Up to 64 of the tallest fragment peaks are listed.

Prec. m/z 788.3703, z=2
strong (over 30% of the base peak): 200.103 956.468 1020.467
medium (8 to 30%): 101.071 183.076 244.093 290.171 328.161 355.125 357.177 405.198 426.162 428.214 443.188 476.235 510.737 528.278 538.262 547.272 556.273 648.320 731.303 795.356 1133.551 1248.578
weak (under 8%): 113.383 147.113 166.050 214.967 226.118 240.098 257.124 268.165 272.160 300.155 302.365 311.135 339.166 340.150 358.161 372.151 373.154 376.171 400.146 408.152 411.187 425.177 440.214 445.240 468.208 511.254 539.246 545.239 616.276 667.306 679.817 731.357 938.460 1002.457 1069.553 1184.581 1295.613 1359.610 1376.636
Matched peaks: y1 +K = 147.113, y2 +E[Methyl] = 290.171, y3 +D = 405.198, y4 +A = 476.235, y5 +A = 547.272, y6 +T = 648.320, y7 +M[Oxidation] = 795.356, y9 +PQ = 1020.467, y9²⁺ = 510.737, y10 +L = 1133.551, y11 +D = 1248.578, y12 +Q = 1376.636, b2 +AQ = 200.103, b3 +Q = 328.161, b4 +D = 443.188, b5 +L = 556.273, y2-H2O = 272.160, y7-CH4SO = 731.357, y9-CH4SO = 956.468, y9-H2O = 1002.457, y10-CH4SO = 1069.553, y11-CH4SO = 1184.581, y11-NH3²⁺ = 616.276, y12-NH3 = 1359.610, y12-H2O²⁺ = 679.817, b2-NH3 = 183.076, b3-NH3 = 311.135, b4-H2O = 425.177, b4-NH3 = 426.162, b5-H2O = 538.262, b5-NH3 = 539.246, a5 = 528.278, PQ internal = 226.118, QD internal = 244.093, QQ internal = 257.124, QDL internal = 357.177, QQD internal = 372.151, PQM[Oxidation] internal = 373.154, PQM[Oxidation]TA internal = 545.239, imm(Q) = 101.071
Putative peptide: AQQDLPQM[Oxidation]TAADE[Methyl]K - fairly high, 90%
Formula: C64H106N18O26S | Theoretical neutral mass: 1574.7246 Da | Mass error: +0.9 ppm | Measured neutral mass: 1574.726 Da

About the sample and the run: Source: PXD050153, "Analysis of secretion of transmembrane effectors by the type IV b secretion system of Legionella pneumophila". The sample was sourced from Legionella pneumophila. The sample was digested using trypsin. Fragment spectra were generated by HCD and measured on Q Exactive.